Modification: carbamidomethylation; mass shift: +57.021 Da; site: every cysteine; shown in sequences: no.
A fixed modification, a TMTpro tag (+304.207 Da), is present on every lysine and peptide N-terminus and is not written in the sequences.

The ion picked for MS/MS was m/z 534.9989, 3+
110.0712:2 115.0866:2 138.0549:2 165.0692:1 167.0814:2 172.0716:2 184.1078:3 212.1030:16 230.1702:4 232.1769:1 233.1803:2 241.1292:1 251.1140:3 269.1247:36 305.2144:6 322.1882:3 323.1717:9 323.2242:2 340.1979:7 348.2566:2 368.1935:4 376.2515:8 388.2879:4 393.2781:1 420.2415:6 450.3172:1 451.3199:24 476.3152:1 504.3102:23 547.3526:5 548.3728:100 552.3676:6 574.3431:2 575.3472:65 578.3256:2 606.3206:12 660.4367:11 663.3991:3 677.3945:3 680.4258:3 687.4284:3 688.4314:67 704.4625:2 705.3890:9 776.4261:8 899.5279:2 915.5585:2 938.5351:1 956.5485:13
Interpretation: AQALPNGVPK, probability 99%
Elemental formula: C60[13C]14H125N15[15N]4O19 | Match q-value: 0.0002 | Protein's organism: Rattus norvegicus | Stretches of unproven order: P5-N6
Explained peaks:
- 451.3199: y1
- 548.3728: y2
- 704.4625: y4
- 915.5585: y6
- 376.2515: b1
- 504.3102: b2
- 575.3472: b3
- 688.4314: b4
- 899.5279: b6
- 956.5485: b7
- 938.5351: b7-H2O
- 348.2566: a1
- 476.3152: a2
- 547.3526: a3
- 660.4367: a4
- 172.0716: int. NG
- 184.1078: int. PN-CO
- 212.1030: int. PN
- 269.1247: int. PNG
- 368.1935: int. PNGV
- 305.2144: tag ion

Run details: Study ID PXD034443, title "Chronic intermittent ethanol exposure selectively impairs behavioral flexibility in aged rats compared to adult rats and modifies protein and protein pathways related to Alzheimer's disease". Sample from Rattus norvegicus. Conditions of this sample: material: hippocampus; time: aged (70 weeks old at start); tmt mix: ethanol gavage and water gavage rats; fraction: 9. The enzyme used for digestion was trypsin. Data acquired on Q Exactive HF.